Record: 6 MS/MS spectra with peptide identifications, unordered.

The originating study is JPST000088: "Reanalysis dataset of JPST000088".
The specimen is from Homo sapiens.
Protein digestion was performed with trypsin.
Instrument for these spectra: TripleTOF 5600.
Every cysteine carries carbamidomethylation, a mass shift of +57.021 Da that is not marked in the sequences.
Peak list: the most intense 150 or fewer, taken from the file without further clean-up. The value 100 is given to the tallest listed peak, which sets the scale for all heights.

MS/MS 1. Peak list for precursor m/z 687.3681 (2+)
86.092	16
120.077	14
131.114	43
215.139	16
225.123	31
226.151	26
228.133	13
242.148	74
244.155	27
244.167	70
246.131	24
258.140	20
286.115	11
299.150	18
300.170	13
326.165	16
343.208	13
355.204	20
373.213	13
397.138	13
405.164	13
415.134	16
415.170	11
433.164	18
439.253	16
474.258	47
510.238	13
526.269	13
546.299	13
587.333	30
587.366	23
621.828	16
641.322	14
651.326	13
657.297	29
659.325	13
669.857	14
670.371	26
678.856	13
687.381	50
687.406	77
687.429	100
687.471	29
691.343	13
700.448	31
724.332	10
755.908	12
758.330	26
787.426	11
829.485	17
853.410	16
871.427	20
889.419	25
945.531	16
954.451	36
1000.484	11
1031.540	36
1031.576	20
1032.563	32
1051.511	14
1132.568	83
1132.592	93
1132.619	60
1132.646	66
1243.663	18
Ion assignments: y2 +PK (244.167); y3 +E (373.213); y4 +T (474.258); y5 +L (587.333); y7 +EL (829.485); y9 +SD (1031.540); y10 +T (1132.568); b2 +LQ (242.148); y3-H2O (355.204); y11-H2O++ (621.828); b2-NH3 (225.123); b3-NH3 (326.165); p-NH3++ (678.856)
Candidates:
#1 LQTSDELLTEPK 0.99
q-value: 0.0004

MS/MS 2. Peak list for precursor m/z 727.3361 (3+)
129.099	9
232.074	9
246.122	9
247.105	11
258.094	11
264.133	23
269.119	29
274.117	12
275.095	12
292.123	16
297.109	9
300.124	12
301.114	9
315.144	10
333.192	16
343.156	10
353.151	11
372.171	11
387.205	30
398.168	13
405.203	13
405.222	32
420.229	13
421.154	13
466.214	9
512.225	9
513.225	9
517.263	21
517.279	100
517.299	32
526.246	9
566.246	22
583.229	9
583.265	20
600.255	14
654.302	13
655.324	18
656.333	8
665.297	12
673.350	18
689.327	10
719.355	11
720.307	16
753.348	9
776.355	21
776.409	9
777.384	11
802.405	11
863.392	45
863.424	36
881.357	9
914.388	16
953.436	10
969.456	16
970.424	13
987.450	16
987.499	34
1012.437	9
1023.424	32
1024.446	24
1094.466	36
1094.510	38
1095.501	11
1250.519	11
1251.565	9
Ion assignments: y2 +WK (333.192); y3 +S (420.229); y4 +P (517.279); y7 +GSD (776.355); y8 +S (863.392); y9 +C (1023.424); y9++ (512.225); y10 +A (1094.466); b3 +QYL (405.222); b9 (987.450); b2-H2O (274.117); b3-H2O (387.205); b6-H2O (655.324); b9-H2O (969.456); b9-NH3 (970.424); a2 (264.133); int. GNE (301.114); int. PGNE (398.168); b6-H2O M+1 (656.333)
Candidates:
#1 QYLPGNEQGVACSGSDPSWK 0.90
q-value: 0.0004

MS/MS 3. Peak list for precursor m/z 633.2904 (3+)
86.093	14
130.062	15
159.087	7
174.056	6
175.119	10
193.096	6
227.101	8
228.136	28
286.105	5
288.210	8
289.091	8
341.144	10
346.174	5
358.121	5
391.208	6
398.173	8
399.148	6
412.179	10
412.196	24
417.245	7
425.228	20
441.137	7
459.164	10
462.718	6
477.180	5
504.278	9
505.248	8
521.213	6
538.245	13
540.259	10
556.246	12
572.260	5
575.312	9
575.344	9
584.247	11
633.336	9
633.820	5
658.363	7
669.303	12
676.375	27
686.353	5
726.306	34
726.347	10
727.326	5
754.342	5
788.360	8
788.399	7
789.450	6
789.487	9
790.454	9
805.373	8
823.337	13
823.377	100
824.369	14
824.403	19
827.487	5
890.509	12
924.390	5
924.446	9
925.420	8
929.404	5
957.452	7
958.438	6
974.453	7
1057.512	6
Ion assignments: y1 +R (175.119); y6 (726.306); y7++ +P (412.179); y8 +T (924.390); y10++ +GW (584.247); b2 +LN (228.136); b7 (788.360); b8 +W (974.453); imm. L/I (86.093)
Candidates:
#1 LNYPENGWTPGEDSYR 0.90
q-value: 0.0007

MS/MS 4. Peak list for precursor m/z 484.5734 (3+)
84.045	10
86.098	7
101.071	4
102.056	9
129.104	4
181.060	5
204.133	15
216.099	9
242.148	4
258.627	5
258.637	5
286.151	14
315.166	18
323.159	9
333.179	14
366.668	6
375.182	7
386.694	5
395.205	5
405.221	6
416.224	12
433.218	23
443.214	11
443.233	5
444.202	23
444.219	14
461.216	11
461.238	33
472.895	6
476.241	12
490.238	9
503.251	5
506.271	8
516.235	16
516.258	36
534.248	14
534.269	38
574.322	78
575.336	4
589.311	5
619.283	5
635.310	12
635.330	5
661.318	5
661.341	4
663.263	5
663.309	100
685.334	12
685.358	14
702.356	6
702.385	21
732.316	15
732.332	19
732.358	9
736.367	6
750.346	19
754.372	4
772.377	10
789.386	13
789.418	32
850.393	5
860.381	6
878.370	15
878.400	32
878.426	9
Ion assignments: y2 +GK (204.133); y3 +E (333.179); y4 +Q (461.238); y5 +L (574.322); y6 +Q (702.385); y7 +S (789.418); y7++ (395.205); b2 +RE (286.151); b3 +F (433.218); b4 +T (534.269); b5 +E (663.309); b6 +S (750.346); b7 +Q (878.400); y1-H2O (129.104); y3-H2O (315.166); y4-H2O (443.233); y4-NH3 (444.202); y6-NH3 (685.358); y7-NH3 (772.377); y7-NH3++ (386.694); b4-H2O (516.258); b4-H2O++ (258.627); b5-H2O++ (323.159); b6-H2O (732.332); b6-H2O++ (366.668); b7-H2O (860.381); a3 (405.221); a4 (506.271); int. SQ (216.099); int. QL (242.148); imm. E-H2O (84.045); imm. L/I (86.098); imm. Q (101.071); imm. E (102.056)
Candidates:
#1 REFTESQLQEGK 0.99
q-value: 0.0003

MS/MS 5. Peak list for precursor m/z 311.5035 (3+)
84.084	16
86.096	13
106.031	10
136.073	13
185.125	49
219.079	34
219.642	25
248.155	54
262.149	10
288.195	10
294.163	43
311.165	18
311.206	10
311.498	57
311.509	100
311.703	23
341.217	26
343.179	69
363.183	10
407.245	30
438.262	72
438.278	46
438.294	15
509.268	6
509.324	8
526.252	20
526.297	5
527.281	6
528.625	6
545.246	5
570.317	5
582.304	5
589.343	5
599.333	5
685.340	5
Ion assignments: y3 +DTK (363.183); y4 +Y (526.252); b2 +RH (294.163); b3 +I (407.245); b4 +Y (570.317); b5 +D (685.340); b5++ (343.179); imm. L/I (86.096); imm. Y (136.073)
Candidates:
#1 RHIYDTK 0.85
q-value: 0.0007

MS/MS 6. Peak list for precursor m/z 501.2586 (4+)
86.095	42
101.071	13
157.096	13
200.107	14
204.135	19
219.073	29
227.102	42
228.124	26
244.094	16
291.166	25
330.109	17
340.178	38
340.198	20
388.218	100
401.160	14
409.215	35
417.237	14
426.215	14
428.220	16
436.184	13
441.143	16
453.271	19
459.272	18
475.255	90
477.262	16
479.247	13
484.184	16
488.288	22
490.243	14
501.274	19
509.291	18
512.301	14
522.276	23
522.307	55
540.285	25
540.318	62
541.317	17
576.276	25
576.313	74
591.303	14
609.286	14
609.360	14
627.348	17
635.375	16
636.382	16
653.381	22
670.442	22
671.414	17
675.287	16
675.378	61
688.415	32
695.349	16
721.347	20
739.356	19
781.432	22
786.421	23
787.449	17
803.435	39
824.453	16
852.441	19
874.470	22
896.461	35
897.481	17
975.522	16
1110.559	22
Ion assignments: y2 +GK (204.135); y3 +S (291.166); y4 +P (388.218); y5 +S (475.255); y7 +VT (675.378); y8 +Q (803.435); y9 +A (874.470); y10 +T (975.522); b4 (453.271); b6 +SI (653.381); b7 +Q (781.432); b8 +D (896.461); y10-H2O++ (479.247); b6-H2O (635.375); b10-H2O (1110.559); imm. L/I (86.095); imm. Q (101.071)
Candidates:
#1 IPEISIQDMTAQVTSPSGK 0.99
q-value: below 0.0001